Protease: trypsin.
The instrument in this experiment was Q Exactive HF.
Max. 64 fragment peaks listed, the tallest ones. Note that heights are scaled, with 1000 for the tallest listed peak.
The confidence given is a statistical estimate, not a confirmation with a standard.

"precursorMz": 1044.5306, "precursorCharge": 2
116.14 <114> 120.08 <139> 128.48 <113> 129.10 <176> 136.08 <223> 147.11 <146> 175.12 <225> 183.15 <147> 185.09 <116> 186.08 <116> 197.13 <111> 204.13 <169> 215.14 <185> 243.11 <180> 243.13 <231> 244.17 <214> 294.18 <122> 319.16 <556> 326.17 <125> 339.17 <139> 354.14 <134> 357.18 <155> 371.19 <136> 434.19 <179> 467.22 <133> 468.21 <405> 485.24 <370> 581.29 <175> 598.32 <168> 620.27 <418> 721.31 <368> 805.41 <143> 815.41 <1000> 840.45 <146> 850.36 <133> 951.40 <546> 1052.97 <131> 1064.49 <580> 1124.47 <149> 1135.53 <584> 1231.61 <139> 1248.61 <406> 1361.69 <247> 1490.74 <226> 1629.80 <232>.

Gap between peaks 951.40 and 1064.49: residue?
The residue mass of leucine or isoleucine (L/I) is 113.08, which matches the gap of 113.09.

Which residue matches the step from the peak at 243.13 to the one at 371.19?
Gap: 128.06 | Match: glutamine (Q) | Residue mass: 128.06

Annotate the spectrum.
y1-H2O = 129.10; y1 = 147.11; y2 = 204.13; a2 = 215.14; QN internal = 243.11; b2 = 243.13; y3 = 319.16; NLE-H2O internal = 339.17; NLE internal = 357.18; b3 = 371.19; y4 = 434.19; b4-H2O = 467.22; b4-NH3 = 468.21; b4 = 485.24; b5-NH3 = 581.29; b5 = 598.32; y5 = 620.27; y6 = 721.31; b7 = 840.45; y7 = 850.36; y8 = 951.40; y9 = 1064.49; y10 = 1135.53; y11 = 1248.61; y12 = 1361.69; y13 = 1490.74

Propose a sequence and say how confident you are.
{"IEQNLELLAITETWDN(+0.98)GK": "99%"}

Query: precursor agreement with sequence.
Using the theoretical m/z of 1044.5284, one obtains an error of +2.1 ppm.

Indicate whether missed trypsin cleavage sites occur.
Zero.